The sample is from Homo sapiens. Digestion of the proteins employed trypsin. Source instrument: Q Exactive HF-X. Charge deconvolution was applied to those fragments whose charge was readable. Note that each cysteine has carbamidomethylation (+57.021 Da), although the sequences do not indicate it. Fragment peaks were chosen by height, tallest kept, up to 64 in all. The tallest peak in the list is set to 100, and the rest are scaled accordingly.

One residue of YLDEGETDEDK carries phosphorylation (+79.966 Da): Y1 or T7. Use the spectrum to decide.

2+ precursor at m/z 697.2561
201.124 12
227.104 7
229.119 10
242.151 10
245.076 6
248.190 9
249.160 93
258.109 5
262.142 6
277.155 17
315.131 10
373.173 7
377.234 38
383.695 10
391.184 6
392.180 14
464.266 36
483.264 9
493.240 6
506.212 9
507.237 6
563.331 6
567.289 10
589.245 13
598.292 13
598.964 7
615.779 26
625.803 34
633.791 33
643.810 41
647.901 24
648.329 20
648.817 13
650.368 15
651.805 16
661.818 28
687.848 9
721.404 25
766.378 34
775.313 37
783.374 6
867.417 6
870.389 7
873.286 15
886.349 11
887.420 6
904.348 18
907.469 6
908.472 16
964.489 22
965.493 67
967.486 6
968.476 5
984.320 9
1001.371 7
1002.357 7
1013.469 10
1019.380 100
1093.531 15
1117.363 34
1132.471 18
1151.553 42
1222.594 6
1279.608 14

The site is T7: YLDEGET[+79.9663]DEDK. b2+ at 277.155, y7+ at 873.286 and y9+ at 1117.363: consistent with T7, not with Y1.

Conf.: 99%
Marked peaks:
  262.14 y2+
  391.18 y3+
  506.21 y4+
  873.29 y7+
  1117.36 y9+
  277.16 b2+
  392.18 b3+
  373.17 y3-H2O+
  589.25 y5-H3PO4+
  775.31 y7-H3PO4+
  904.35 y8-H3PO4+
  984.32 y8-H2O+
  1019.38 y9-H3PO4+
  1132.47 y10-H3PO4+
  249.16 a2+